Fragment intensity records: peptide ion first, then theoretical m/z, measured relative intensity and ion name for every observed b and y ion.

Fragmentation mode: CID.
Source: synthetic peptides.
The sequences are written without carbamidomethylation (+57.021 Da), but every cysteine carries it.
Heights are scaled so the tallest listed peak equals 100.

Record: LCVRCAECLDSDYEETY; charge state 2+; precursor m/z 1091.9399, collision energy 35
373.190 3 b3
412.171 3 y3
525.220 1 b8^2
529.292 7 b4
541.214 8 y4
581.762 3 b9^2
639.275 5 b10^2
682.791 2 b11^2
689.322 6 b5
704.277 10 y5
740.305 6 b12^2
760.359 21 b6
819.304 5 y6
821.837 15 b13^2
886.358 27 b14^2
889.402 73 b7
906.336 15 y7
950.879 69 b15^2
955.383 7 y15^2
1001.403 100 b16^2
1021.363 11 y8
1035.398 13 y16^2
1049.432 29 b8
1134.447 14 y9
1162.517 69 b9
1277.544 70 b10
1294.478 19 y10
1364.576 27 b11
1423.521 10 y11
1479.603 39 b12
1494.558 2 y12
1642.666 37 b13
1654.588 3 y13
1771.708 33 b14
1810.689 4 y14
1900.751 5 b15
1909.758 1 y15

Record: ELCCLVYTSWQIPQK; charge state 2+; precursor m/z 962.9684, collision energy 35
275.171 1 y2
372.224 67 y3
485.308 19 y4
563.195 3 b4
613.367 11 y5
625.332 1 y10^2
676.279 21 b5
775.348 29 b6
799.446 18 y6
886.478 29 y7
938.411 19 b7
987.526 28 y8
1039.459 14 b8
1126.491 6 b9
1150.589 69 y9
1312.570 6 b10
1362.742 3 y11
1440.629 24 b11
1522.772 2 y12
1553.713 100 b12
1650.766 1 b13

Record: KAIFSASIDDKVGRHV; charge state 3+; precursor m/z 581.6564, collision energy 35
200.139 1 b2
206.127 1 y3^2
255.145 4 y2
274.166 1 b5^2
284.172 2 y5^2
313.223 3 b3
348.219 7 y6^2
353.200 4 b7^2
405.733 20 y7^2
411.246 3 y3
460.292 5 b4
463.246 6 y8^2
467.256 11 b9^2
468.268 24 y4
524.769 27 b10^2
547.324 13 b5
563.304 41 y10^2
567.336 28 y5
598.823 6 y11^2
618.361 6 b6
638.351 9 b12^2
642.339 7 y12^2
666.862 8 b13^2
695.431 6 y6
705.393 7 b7
715.873 32 y13^2
772.415 42 y14^2
807.934 100 y15^2
810.458 4 y7
813.442 21 b15^2
818.477 4 b8
925.485 1 y8
933.504 16 b9
1038.569 1 y9
1048.531 5 b10
1125.601 1 y10
1176.626 1 b11
1332.716 1 b13

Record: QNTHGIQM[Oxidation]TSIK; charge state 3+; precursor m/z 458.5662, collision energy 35
147.113 4 y1
241.111 1 b4^2
243.109 1 b2
260.197 5 y2
269.622 2 b5^2
298.160 3 y5^2
326.164 6 b6^2
347.229 4 y3
362.189 15 y6^2
390.193 2 b7^2
447.242 100 y8^2
448.277 30 y4
481.215 2 b4
514.235 3 b9^2
515.771 3 y9^2
538.237 2 b5
557.751 2 b10^2
566.295 10 y10^2
595.312 24 y5
623.316 7 y11^2
651.321 6 b6
723.371 25 y6
836.455 1 y7
893.476 2 y8
926.415 1 b8
1027.463 1 b9

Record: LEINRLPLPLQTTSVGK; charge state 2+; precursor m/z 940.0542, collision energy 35
303.203 3 y3
356.218 1 b3
390.235 5 y4
470.261 1 b4
475.295 1 b8^2
491.282 7 y5
522.308 1 y10^2
570.835 1 y11^2
592.330 17 y6
626.362 27 b5
627.377 7 y12^2
644.393 5 b11^2
694.917 5 b12^2
705.427 5 y13^2
720.389 7 y7
739.446 40 b6
745.440 2 b13^2
762.449 10 y14^2
788.956 2 b14^2
833.473 3 y8
836.499 7 b7
838.491 5 b15^2
883.512 3 y16^2
930.525 83 y9
949.583 100 b8
1043.609 3 y10
1046.636 3 b9
1140.662 43 y11
1159.720 21 b10
1253.746 14 y12
1287.778 27 b11
1388.826 10 b12
1409.848 2 y13
1489.874 8 b13
1523.890 2 y14
1576.906 9 b14
1636.974 1 y15
1675.974 19 b15
1732.996 7 b16
1766.017 1 y16